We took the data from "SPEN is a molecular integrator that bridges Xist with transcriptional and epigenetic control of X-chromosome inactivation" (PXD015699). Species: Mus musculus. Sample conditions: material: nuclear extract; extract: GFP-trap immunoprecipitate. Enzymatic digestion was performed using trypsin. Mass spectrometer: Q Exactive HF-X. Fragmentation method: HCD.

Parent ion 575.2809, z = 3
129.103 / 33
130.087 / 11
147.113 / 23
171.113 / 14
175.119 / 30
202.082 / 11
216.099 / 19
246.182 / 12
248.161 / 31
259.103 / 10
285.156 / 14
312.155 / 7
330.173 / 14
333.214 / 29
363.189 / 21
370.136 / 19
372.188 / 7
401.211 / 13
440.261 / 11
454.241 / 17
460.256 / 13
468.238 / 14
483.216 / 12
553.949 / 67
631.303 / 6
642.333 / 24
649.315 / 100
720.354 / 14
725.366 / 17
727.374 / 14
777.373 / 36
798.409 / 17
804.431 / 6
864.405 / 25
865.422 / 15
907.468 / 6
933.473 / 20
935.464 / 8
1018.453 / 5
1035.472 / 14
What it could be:
1. RALEQEAHM(ox)HSTAAR | 90%
Mods: oxidation on M9
Bonds covered: 5 of 14
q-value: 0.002
Species: Mus musculus
Order not shown by the fragments: R1-E6, H10-A14
Peak labels: {"y1": 175.12, "y4-NH3": 401.21, "b8^2": 468.24, "precursor-CH4SO^3": 553.95, "y6": 642.33, "y7-CH4SO": 725.37, "b6": 727.37, "b7": 798.41, "b8": 935.46}
Likely also present: LGNSGAPSSSSGK/2 at m/z 574.78, with y1 147.11, b2 171.11, b3 285.16, b4 372.19, y7 649.32, y8 720.35, y9 777.37, y10 864.41, y12 1035.47